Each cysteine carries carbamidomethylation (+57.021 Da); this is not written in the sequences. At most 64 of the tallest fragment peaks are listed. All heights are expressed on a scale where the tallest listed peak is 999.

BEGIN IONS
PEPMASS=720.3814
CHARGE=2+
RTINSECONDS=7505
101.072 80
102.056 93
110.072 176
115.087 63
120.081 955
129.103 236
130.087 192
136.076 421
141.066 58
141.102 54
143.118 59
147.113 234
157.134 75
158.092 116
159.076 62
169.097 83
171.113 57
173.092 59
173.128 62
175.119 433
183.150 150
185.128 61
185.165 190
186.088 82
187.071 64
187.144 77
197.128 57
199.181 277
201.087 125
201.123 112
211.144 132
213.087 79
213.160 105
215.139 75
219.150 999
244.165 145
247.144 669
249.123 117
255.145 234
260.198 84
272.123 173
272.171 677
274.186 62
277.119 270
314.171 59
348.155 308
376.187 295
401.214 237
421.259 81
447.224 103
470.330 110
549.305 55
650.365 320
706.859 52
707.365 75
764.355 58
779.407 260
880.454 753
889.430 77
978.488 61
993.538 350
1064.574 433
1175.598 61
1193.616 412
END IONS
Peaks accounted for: imm(Q) (101.072); imm(E) (102.056); imm(F) (120.081); int(AL-CO) (157.134); y1-NH3 (158.092); int(EA-CO) (173.092); y1 (175.119); int(AL) (185.128); int(LT-CO) (187.144); int(LT-H2O) (197.128); int(EA) (201.087); int(LT) (215.139); a2 (219.150); b2 (247.144); int(FE-CO) (249.123); y2 (274.186); int(FE) (277.119); int(EAL) (314.171); int(FEA) (348.155); b3 (376.187); y3 (421.259); b4 (447.224); y5 (650.365); y6 (779.407); y7 (880.454); y8 (993.538); y9 (1064.574); y10-H2O (1175.598); y10 (1193.616)
Shortlist:
- VFEALTETQFVR 0.99
Precursor error: +1.8 ppm; Matched intensity: 61%; Backbone bonds with an ion: 9 of 11; Source protein: Activator of Hsp90 ATPase AHSA1-like N-terminal domain-containing protein (ahsa-1, Q93168); Position in protein: 226-237; Species: Caenorhabditis elegans; Observed mass: 1438.748 Da; Residues whose order the peaks leave open: V1-F2, T8-Q9

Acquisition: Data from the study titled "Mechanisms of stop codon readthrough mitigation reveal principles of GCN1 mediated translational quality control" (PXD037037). The study's record names Caenorhabditis elegans and Homo sapiens. Peptides were produced with trypsin as the protease. The fragmentation method was HCD, and the measurements were made on Q Exactive HF.